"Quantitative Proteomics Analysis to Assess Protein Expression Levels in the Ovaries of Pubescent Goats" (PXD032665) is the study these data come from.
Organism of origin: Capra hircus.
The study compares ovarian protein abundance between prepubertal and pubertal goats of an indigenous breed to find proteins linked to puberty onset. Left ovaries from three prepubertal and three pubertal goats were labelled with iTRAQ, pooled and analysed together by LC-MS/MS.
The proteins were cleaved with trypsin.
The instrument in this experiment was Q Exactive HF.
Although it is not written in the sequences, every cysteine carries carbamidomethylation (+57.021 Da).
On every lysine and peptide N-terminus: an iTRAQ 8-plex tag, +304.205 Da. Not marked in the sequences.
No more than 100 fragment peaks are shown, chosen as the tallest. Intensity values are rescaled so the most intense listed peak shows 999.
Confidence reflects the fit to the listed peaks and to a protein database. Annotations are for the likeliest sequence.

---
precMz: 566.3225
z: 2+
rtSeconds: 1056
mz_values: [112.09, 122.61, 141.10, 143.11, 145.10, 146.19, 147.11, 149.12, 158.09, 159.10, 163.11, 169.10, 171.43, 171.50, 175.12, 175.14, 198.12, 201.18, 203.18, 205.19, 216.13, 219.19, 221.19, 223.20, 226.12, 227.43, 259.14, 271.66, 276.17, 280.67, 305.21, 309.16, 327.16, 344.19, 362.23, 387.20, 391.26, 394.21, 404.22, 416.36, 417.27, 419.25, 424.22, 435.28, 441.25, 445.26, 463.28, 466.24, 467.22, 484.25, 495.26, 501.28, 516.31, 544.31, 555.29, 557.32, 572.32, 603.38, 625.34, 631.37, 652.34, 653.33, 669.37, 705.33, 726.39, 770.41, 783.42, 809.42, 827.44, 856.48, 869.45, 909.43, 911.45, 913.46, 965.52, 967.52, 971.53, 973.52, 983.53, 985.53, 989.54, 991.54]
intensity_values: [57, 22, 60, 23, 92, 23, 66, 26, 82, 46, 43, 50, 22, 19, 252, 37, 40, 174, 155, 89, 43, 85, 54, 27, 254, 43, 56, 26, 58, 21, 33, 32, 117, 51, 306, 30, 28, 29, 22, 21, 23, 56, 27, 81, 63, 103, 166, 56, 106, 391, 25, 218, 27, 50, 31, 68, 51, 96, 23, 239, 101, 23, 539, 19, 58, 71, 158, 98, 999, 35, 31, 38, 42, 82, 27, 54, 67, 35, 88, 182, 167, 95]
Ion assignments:
m/z 175.12: y1 +R
m/z 276.17: y2 +T
m/z 404.22: y3 +Q
m/z 501.28: y4 +P
m/z 572.32: y5 +A
m/z 669.37: y6 +P
m/z 770.41: y7 +T
m/z 362.23: b1 +G
m/z 463.28: b2 +T
m/z 631.37: b4 +PA
m/z 856.48: b6 +PQ
m/z 158.09: y1-NH3
m/z 259.14: y2-NH3
m/z 387.20: y3-NH3
m/z 484.25: y4-NH3
m/z 555.29: y5-NH3
m/z 652.34: y6-NH3
m/z 445.26: b2-H2O
m/z 435.28: a2
m/z 603.38: a4
m/z 557.32: precursor-H2O++
m/z 309.16: int. PQT-H2O
m/z 327.16: int. PQT
m/z 394.21: int. PAPQ
m/z 112.09: R-NH3 immonium
m/z 305.21: whole tag
Peptide: GTPAPQTR (99%)
PTMs: only the fixed ones | Precursor error: -4.1 ppm | Matched intensity: 43% | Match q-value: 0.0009 | Neutral mass: 1130.630 Da | Order taken from the database: none